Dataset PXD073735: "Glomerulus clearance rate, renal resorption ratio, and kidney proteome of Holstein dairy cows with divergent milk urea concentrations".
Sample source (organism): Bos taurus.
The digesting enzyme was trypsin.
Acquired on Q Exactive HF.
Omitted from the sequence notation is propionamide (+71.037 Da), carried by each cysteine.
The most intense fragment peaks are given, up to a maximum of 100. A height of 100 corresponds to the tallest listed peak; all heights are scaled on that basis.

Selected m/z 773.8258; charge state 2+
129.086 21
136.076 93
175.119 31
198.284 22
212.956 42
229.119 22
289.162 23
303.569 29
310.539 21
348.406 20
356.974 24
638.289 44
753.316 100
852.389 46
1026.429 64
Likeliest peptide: LDYECVDGYENR [almost certain, 99%]
PTMs: only the fixed ones; Calculated mass: 1545.6406 Da; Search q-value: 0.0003; Residues the ladder does not order: L1-D2, Y3-E4, G8-E10
Ions assigned:
753.316 y6
136.076 imm(Y)
1026.429 y8
852.389 y7
638.289 y5
175.119 y1
289.162 y2
229.119 b2